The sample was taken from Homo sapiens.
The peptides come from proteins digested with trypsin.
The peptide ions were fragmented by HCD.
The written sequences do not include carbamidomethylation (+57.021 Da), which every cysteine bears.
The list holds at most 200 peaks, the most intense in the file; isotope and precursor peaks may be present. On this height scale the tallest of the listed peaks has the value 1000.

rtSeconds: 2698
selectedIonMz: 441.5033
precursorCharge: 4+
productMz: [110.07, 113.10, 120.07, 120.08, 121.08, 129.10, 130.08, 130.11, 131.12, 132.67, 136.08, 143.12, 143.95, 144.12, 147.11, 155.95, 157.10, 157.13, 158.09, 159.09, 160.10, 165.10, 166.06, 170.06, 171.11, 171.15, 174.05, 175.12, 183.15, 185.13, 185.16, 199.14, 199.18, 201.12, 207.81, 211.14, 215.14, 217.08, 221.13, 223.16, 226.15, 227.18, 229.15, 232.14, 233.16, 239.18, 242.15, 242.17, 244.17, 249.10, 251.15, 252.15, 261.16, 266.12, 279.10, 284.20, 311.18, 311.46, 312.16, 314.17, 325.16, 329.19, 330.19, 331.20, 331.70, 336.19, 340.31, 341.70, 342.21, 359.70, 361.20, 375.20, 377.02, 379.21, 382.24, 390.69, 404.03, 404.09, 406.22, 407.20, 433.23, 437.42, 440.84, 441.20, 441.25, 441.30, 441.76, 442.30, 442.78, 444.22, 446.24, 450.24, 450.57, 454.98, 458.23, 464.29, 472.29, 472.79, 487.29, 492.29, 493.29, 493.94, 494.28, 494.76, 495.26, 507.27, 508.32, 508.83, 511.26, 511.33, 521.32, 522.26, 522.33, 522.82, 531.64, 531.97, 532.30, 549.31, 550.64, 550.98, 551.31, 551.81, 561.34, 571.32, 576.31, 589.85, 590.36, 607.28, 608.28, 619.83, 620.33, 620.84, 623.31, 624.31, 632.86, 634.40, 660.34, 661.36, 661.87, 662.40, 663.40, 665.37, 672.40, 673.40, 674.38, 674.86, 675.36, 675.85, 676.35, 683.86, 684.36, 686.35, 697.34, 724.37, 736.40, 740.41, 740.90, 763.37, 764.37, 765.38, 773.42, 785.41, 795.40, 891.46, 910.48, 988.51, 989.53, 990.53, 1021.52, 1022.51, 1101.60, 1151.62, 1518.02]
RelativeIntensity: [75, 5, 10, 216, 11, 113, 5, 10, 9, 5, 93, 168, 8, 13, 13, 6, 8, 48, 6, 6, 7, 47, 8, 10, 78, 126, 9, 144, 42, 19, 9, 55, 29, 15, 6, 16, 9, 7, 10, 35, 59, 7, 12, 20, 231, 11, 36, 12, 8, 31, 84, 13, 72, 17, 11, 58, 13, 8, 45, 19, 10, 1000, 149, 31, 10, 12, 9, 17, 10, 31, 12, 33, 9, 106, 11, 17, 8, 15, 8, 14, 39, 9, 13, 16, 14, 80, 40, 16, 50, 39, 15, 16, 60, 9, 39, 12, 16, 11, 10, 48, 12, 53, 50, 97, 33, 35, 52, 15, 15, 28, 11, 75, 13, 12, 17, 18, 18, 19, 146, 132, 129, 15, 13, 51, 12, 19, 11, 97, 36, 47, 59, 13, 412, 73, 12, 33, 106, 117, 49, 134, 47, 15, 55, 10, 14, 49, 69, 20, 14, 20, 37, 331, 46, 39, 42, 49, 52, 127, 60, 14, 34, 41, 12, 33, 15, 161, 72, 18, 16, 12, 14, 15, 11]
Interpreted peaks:
175.12: y1 +R
232.14: y2 +G
329.19: y3 +P
165.10: y3++
444.22: y4 +D
607.28: y5 +Y
763.37: y7 +GV
891.46: y8 +K
446.24: y8++
988.51: y9 +P
494.76: y9++
1101.60: y10 +L
619.83: y11++ +H
683.86: y12++ +Q
740.41: y13++ +I
493.94: y13+++
531.64: y14+++ +L
550.64: y15+++ +G
171.11: b2 +IG
284.20: b3 +L
662.40: b6 +IQH
158.09: y1-NH3
311.18: y3-H2O
312.16: y3-NH3
674.86: y12-H2O++
675.36: y12-NH3++
143.12: a2
634.40: a6
129.10: internal GV-CO
157.10: internal GV
183.15: internal LP-CO
199.18: internal LI-CO
211.14: internal LP
223.16: internal HL-CO
226.15: internal PK
227.18: internal LI
242.15: internal IQ
251.15: internal HL
266.12: internal QH
279.10: internal YD
379.21: internal IQH
382.24: internal PKGV
492.29: internal LIQH
660.34: internal PKGVYD
110.07: immonium H
136.08: immonium Y
130.11: internal GV-CO iso1
144.12: a2 iso1
252.15: internal HL iso1
330.19: y3 iso1
331.20: y3 iso2
493.29: internal LIQH iso1
494.28: y13+++ iso1
495.26: y9++ iso1
531.97: y14+++ iso1
532.30: y14+++ iso2
550.98: y15+++ iso1
551.31: y15+++ iso2
608.28: y5 iso1
663.40: b6 iso1
675.85: y12-NH3++ iso1
676.35: y12-NH3++ iso2
740.90: y13++ iso1
764.37: y7 iso1
765.38: y7 iso2
Ranking:
1. IGLIQHLPKGVYDPGR (confident)
Modifications: none | Calculated monoisotopic mass: 1761.9890 Da | Cleavages seen: 14 of 15 | Taxon: Homo sapiens | Measured neutral mass: 1761.984 Da | Residues the ladder does not order: G10-V11